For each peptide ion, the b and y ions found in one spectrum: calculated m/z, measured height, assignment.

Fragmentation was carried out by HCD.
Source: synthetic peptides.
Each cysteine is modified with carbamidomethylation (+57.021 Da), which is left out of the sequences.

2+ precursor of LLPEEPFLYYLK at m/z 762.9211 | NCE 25
1298.667=9 y10
1201.614=2 y9
1072.571=4 y8
943.529=8 y7
706.379=2 y11++
649.837=100 y10++
227.175=5 b2

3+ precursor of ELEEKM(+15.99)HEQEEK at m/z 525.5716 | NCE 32
799.358=21 y6
723.332=21 y11++
714.801=14 b11++
666.790=100 y10++
662.299=40 y5
650.280=22 b10++
602.269=60 y9++
537.748=48 y8++
533.257=26 y4
400.183=21 y6++
276.155=72 y2
243.134=35 b2
147.113=87 y1

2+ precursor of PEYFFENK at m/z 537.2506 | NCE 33
976.441=47 y7
847.398=70 y6
813.345=5 b6
684.335=39 y5
261.156=57 y2
227.103=100 b2
147.113=39 y1

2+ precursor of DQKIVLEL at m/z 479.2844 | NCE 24
842.535=1 y7
826.467=89 b7
714.476=33 y6
697.424=75 b6
586.381=3 y5
584.340=59 b5
485.272=20 b4
473.297=5 y4
421.771=53 y7++
413.737=55 b7++
374.229=21 y3
372.188=8 b3
349.216=11 b6++
292.674=1 b5++
261.145=30 y2
244.093=26 b2
132.102=100 y1

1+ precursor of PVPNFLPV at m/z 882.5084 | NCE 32
765.429=8 b7
686.387=58 y6
668.377=100 b6
555.293=69 b5
408.224=16 b4
328.223=14 y3
294.181=7 b3
215.139=72 y2
197.128=24 b2

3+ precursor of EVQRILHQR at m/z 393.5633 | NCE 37
666.405=13 y5
626.362=4 b5
553.320=21 y4
525.320=13 y8++
513.278=7 b4
475.786=22 y7++
440.236=48 y3
411.756=8 y6++
303.178=31 y2
220.622=11 y3++
175.119=100 y1

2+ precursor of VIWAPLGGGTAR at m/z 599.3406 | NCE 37
985.521=31 y10
799.442=27 y9
728.405=100 y8
631.352=12 y7
518.268=25 y6
470.276=8 b4
461.247=3 y5
399.239=11 b3
364.706=20 y8++
213.160=13 b2
175.119=4 y1

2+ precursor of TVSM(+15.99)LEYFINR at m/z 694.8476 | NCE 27
1188.572=100 y9
1101.540=17 y8
954.504=90 y7
841.420=77 y6
712.378=79 y5
677.317=6 b6
594.790=39 y9++
551.273=9 y8++
549.314=36 y4
548.275=6 b5
435.191=9 b4
402.246=20 y3
289.162=30 y2
288.155=10 b3
201.123=49 b2
175.119=8 y1

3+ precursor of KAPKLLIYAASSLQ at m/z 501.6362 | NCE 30
1243.741=3 b12
1069.677=3 b10
998.640=4 b9
927.603=3 b8
764.539=6 b7
651.455=4 b6
622.374=4 b12++
578.858=4 b11++
538.371=2 b5
535.342=11 b10++
499.823=12 b9++
464.305=2 b8++
260.160=9 y2
200.139=7 b2
147.076=100 y1

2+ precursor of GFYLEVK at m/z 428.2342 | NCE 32
651.371=100 y5
488.308=53 y4
375.224=26 y3
368.160=4 b3
326.189=4 y5++
246.181=72 y2
205.097=22 b2
147.113=28 y1

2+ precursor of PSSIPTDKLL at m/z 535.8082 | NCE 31
973.556=22 y9
886.524=14 y8
826.430=13 b8
799.492=7 y7
698.336=13 b7
686.408=100 y6
385.208=25 b4
373.281=7 y3
343.708=9 y6++
272.124=52 b3
245.186=11 y2
185.092=27 b2
132.102=10 y1